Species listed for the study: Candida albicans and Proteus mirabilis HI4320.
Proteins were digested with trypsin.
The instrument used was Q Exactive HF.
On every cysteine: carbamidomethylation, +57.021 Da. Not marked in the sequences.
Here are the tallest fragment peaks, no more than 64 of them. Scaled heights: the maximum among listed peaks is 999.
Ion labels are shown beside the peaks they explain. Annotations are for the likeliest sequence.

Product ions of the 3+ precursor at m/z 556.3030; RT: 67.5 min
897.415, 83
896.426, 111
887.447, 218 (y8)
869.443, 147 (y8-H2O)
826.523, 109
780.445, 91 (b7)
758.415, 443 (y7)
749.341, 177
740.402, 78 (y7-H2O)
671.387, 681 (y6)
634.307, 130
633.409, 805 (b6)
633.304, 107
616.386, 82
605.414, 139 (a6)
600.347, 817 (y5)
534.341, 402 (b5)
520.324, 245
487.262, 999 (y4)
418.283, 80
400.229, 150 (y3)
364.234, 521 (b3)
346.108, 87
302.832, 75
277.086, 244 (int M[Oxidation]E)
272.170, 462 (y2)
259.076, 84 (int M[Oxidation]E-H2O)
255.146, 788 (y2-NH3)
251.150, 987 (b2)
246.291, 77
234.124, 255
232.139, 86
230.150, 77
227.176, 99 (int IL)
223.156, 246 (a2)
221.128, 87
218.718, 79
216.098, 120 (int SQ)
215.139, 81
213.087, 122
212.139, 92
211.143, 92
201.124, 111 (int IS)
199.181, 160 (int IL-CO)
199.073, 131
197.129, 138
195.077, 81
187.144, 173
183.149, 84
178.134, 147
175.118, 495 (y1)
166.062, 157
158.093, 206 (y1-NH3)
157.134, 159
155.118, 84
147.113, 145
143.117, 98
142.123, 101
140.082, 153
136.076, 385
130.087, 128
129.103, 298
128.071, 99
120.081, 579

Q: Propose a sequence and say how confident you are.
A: LHILGVM[Oxidation]ESAISQPR
ID confidence: 99%

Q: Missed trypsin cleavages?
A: No missed sites.